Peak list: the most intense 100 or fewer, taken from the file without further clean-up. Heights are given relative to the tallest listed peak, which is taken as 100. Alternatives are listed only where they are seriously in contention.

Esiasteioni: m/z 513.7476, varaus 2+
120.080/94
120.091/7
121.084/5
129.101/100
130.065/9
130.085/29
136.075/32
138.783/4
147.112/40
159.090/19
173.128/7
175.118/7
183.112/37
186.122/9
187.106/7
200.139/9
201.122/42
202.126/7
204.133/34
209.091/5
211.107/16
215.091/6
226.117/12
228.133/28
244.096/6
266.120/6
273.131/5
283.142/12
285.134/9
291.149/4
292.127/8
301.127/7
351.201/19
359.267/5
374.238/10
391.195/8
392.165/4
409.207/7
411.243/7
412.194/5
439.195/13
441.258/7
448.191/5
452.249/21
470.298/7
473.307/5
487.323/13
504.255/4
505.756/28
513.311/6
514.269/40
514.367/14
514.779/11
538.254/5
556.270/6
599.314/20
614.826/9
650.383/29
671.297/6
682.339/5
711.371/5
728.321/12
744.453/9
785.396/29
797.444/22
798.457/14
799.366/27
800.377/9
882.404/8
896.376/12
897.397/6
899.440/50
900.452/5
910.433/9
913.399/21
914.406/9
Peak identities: y1 +K at 147.112, y3 +FD at 409.207, y4 +F at 556.270, y5 +D at 671.297, y6 +G at 728.321, y7 +A at 799.366, y8 +N at 913.399, b2 +IN at 228.133, y1-H2O at 129.101, y1-NH3 at 130.085, y3-H2O at 391.195, y8-NH3 at 896.376, b2-NH3 at 211.107, a2 at 200.139, immonium F at 120.080, immonium F iso1 at 121.084, y8 iso1 at 914.406
Shortlist:
1. INAGDFFDK	99%
Monoisotopic mass: 1025.4818 Da | Precursor mass error: -1.1 ppm | Share of listed intensity explained: 36% | Organism: Caenorhabditis elegans

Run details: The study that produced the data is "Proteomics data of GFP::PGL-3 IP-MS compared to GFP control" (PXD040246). The material is from Caenorhabditis elegans. Recorded for this sample: material: embryos; treatment: heat stress (26 °C); extract: GFP-Trap immunoprecipitation. Peptides were generated by digestion with trypsin. Instrument: Orbitrap Exploris 480, HCD.